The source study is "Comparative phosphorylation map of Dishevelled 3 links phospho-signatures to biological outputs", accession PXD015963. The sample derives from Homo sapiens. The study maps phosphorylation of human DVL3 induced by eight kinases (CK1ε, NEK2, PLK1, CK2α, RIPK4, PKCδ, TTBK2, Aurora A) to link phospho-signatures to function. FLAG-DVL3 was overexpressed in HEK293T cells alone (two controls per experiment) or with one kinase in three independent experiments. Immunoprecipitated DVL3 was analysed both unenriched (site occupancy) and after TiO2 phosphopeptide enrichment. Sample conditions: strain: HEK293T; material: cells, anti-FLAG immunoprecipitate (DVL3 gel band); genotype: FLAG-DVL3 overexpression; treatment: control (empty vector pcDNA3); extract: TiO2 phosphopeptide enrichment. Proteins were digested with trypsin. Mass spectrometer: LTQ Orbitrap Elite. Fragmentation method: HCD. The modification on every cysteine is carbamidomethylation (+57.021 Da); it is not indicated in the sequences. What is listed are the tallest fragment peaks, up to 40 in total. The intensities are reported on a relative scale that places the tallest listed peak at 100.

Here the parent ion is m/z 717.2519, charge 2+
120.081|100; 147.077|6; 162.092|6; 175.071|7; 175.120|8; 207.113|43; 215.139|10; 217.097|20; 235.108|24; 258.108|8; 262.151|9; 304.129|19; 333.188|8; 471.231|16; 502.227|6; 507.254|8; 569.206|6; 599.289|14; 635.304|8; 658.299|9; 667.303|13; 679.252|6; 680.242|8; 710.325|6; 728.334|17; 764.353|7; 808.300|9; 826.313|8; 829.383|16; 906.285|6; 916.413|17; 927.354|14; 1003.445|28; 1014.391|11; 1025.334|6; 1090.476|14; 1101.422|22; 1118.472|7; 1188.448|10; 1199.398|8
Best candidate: FSSSTEQS[Phospho]S[Phospho]ASR
Chance of being right: 0.95
Modifications: phosphorylation on S8 and phosphorylation on S9
Calculated mass: 1432.4909 Da
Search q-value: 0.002
Observed mass: 1432.489 Da
Peak annotations:
120.08: immonium F
207.11: a2
235.11: b2
1101.42: y10-H3PO4
217.10: b2-H2O
304.13: b3-H2O
927.35: y8-H3PO4
1014.39: y9-H3PO4
1188.45: y11-H3PO4
262.15: y2
175.12: y1
826.31: y7-H3PO4
1199.40: y10
333.19: y3
258.11: internal-EQ
175.07: internal-SS
1025.33: y8
906.29: y7-H2O
147.08: internal-SS-CO
569.21: y5-H3PO4